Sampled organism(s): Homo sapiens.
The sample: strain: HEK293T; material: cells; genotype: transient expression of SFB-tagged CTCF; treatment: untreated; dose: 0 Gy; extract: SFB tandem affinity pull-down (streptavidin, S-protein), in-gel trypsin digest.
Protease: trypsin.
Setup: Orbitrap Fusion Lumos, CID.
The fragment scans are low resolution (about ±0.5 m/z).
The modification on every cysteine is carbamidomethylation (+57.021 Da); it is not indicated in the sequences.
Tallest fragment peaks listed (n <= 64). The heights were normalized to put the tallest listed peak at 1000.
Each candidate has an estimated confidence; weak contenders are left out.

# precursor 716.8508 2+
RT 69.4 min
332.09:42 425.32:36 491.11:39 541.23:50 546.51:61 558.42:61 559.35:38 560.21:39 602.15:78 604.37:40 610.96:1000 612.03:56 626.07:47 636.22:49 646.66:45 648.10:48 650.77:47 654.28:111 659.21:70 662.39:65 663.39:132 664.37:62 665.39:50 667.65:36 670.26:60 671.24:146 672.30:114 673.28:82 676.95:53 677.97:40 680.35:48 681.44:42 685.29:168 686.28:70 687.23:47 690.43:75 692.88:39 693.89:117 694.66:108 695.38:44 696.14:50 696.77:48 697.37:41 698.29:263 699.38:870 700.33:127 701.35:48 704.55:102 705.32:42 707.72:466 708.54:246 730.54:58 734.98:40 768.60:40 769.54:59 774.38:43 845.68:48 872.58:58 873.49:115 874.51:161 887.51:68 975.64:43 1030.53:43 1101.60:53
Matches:
1. (+27.99)-LAPDYDALDVANK [fairly high, 85%]
PTMs: formylation on the N-terminus
Formula: C63H97N15O23
Theoretical neutral mass: 1431.6882 Da
Backbone bonds with an ion: 6 of 12
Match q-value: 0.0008
Source protein: Large ribosomal subunit protein uL23 (RPL23A, P62750)
Organism: Homo sapiens
Neutral mass: 1431.687 Da
Residues whose order the peaks leave open: L1-A2, P3-D4, Y5-D6, D9-V10, A11-K13
Assignments:
332.09: y3
425.32: b4
560.21: a5
610.96: y11++
685.29: b6-H2O
686.28: b6-H2O isotope
707.72: parent-H2O++
730.54: y7
774.38: b7
887.51: b8
1101.60: b10